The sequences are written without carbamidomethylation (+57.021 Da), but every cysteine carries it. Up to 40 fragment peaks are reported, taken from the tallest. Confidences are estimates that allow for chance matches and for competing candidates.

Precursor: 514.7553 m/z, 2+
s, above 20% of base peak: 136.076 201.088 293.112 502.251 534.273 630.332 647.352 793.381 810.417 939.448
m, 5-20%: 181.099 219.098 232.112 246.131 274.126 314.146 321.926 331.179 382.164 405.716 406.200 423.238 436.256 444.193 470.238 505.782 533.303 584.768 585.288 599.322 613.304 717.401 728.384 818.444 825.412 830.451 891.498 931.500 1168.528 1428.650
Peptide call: NPPPQIYEA
How sure: 99%
Formula: C47H69N11O15 | Calculated mass: 1027.4975 Da | Mass error: -1.4 ppm | Matched intensity: 59% | Bond coverage: 4 of 8 | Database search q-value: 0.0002 | Protein's organism: Sus scrofa | Precursor neutral mass: 1027.496 Da | Order not shown by the fragments: N1-Q5
Identified fragments:
136.08  Y immonium
201.09  y(2)-H2O+
219.10  y(2)+
293.11  internal YE
382.16  y(3)+
406.20  internal IYE
436.26  internal PPQI
534.27  b(5)+
599.32  internal PPQIY
630.33  b(6)-NH3+
647.35  b(6)+
793.38  b(7)-NH3+
810.42  b(7)+
939.45  b(8)+

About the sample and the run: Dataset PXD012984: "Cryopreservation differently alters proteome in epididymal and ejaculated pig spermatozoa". Sampled organism(s): Sus scrofa domesticus. Conditions of this sample: material: spermatozoa. Enzyme: trypsin. Acquired on TripleTOF 5600.